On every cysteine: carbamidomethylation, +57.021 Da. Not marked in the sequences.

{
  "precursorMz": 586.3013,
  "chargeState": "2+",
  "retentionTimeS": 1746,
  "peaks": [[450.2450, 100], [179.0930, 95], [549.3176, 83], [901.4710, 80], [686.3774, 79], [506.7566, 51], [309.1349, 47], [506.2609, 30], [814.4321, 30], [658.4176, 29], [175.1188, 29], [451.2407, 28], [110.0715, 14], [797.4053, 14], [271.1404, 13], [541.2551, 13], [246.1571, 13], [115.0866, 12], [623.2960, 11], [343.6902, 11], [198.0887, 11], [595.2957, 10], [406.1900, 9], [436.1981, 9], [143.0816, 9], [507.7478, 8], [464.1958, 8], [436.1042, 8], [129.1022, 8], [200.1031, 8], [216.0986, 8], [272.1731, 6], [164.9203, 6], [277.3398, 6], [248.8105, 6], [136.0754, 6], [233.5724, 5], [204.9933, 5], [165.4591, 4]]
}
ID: AAQSQHVGFAR
How sure: 99%
Mods: none
Precursor error: -1.2 ppm
Share of listed intensity explained: 70%
Backbone bonds with an ion: 8 of 10
From protein: Zinc finger MYM-type protein 4 (ZMYM4, Q5VZL5)
Labelled peaks:
| m/z | ion |
|---|---|
| 110.0715 | H immonium |
| 115.0866 | a2 |
| 143.0816 | b2 |
| 175.1188 | y1 |
| 198.0887 | int QS-H2O |
| 200.1031 | int AQ |
| 216.0986 | int QS |
| 246.1571 | y2 |
| 271.1404 | b3 |
| 343.6902 | y6^2+ |
| 450.2450 | y4 |
| 451.2407 | y8^2+ |
| 506.2609 | y9-H2O^2+ |
| 506.7566 | y9-NH3^2+ |
| 549.3176 | y5 |
| 595.2957 | a6 |
| 623.2960 | b6 |
| 686.3774 | y6 |
| 797.4053 | y7-NH3 |
| 814.4321 | y7 |
| 901.4710 | y8 |

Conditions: Taxonomy: Homo sapiens. Precursor fragmentation: HCD.